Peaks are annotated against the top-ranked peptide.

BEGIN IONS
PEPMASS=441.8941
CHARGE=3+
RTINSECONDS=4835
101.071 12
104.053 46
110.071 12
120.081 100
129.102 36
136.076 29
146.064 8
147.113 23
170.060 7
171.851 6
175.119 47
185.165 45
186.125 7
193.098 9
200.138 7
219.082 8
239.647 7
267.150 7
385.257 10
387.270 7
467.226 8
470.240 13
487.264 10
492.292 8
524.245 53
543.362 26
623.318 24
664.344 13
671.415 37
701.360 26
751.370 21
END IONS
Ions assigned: y1 +R 175.119, y3 +YE 467.226, y4 +G 524.245, y5 +V 623.318, b4 487.264, b6 +VD 701.360, b4-NH3 470.240, imm. F 120.081, imm. Y 136.076
Peptide candidates:
- KPFNVDVGYER	99%
Modifications: none
Monoisotopic mass: 1322.6619 Da
Error: -1.1 ppm
Backbone bonds with an ion: 5 of 10
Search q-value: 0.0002
Species: Caenorhabditis elegans
Precursor neutral mass: 1322.660 Da

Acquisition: Sample origin: Caenorhabditis elegans. Experimental condition: material: whole animals, neuronal proteins labelled by TurboID; genotype: pan-neuronal pkc-1(A160E) gain of function; pan-neuronal TurboID; time: young adult; extract: streptavidin-enriched proteins, total peptides. The proteins underwent trypsin digestion. For these measurements the instrument was Q Exactive HF and fragmentation was done by HCD.